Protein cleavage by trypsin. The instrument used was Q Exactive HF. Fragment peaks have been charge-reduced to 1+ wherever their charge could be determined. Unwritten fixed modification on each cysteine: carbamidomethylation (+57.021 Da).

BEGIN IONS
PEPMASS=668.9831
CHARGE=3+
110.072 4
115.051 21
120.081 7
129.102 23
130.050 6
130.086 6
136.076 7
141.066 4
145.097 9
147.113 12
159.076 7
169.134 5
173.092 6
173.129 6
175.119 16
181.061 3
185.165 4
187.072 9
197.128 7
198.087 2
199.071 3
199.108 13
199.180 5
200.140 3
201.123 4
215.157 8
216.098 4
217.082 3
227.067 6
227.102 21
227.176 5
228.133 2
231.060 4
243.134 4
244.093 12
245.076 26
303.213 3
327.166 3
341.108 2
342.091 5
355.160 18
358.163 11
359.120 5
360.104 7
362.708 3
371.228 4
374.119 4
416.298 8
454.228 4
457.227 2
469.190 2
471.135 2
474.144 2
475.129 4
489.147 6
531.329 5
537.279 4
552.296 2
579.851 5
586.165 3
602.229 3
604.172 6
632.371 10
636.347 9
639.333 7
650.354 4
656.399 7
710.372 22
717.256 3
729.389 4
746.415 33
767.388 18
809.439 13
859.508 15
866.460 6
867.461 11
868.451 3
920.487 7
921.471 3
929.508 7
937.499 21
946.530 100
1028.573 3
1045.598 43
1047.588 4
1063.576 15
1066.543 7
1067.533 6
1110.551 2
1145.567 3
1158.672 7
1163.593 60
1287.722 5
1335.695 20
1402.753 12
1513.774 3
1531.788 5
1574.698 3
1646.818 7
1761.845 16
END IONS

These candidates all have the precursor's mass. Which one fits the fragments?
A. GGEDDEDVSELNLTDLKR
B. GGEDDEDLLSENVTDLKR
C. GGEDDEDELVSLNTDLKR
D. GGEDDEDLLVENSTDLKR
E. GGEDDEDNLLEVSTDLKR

C, GGEDDEDELVSLNTDLKR. Matched b and y ions: 15 for A, 14 for B, 20 for C, 14 for D and 14 for E.

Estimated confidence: very high
Marked peaks: {"y8": 946.530, "y9": 1045.598, "y6": 746.415, "b2": 115.051, "y15": 1761.845, "y1": 175.119, "y7": 859.508, "b3": 244.093, "y12": 1402.753, "internal DEL": 358.163, "y5": 632.371, "y3": 416.298, "y14": 1646.818, "y10": 1158.672, "internal EDD": 360.104, "y8-NH3": 929.508, "internal EDDE": 489.147, "y13": 1531.788, "internal EDD-H2O": 342.091, "b4": 359.120, "y10²⁺": 579.851, "y4": 531.329, "y11": 1287.722, "internal EDE": 374.119, "internal DDED": 475.129, "a3": 216.098, "y6-NH3": 729.389, "y13-H2O": 1513.774, "y3-NH3²⁺": 200.140, "y9-NH3": 1028.573, "y2": 303.213, "b4-H2O": 341.108, "b5": 474.144, "internal DELV": 457.227}